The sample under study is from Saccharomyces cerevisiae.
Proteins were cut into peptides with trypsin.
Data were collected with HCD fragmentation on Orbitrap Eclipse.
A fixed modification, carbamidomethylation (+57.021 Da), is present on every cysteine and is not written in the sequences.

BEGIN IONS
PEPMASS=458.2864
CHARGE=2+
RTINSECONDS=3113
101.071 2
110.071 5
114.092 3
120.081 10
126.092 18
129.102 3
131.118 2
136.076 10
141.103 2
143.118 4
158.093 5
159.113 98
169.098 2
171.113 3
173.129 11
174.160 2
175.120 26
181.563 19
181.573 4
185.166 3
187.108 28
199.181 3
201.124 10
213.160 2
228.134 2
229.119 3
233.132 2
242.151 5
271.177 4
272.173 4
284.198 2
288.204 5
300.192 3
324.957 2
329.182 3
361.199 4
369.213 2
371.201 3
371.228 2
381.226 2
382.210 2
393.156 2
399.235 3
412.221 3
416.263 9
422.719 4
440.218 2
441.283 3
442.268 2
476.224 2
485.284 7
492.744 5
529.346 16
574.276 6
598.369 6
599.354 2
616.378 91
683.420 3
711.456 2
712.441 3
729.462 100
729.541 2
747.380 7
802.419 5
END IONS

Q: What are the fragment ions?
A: {"Imm-Q": 101.071, "y1-NH3": 158.093, "a2": 159.113, "b2-H2O": 169.098, "internal IS-CO": 173.129, "y1": 175.120, "internal VI-CO": 185.166, "b2": 187.108, "internal IS": 201.124, "internal VI": 213.160, "internal LQ": 242.151, "y2-NH3": 271.177, "y2": 288.204, "b3": 300.192, "internal SLQ": 329.182, "b4-H2O": 369.213, "y3-NH3": 399.235, "y3": 416.263, "internal ISLQ": 442.268, "y4": 529.346, "y5-H2O": 598.369, "y5-NH3": 599.354, "y5": 616.378, "y6-H2O": 711.456, "y6-NH3": 712.441, "y6": 729.462}

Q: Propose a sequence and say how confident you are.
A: SVISLQLR
Probability correct: 99%
Other possibilities: none close

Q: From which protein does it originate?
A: GPI ethanolamine phosphate transferase 1 (MCD4, P36051), residues 674 to 681.

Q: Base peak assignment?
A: Ion y6 is the peak at m/z 729.462: the last 6 residues (ISLQLR), charge 1+.

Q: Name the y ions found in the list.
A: y1, y2, y3, y4, y5 and y6.

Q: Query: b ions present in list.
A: b2 and b3.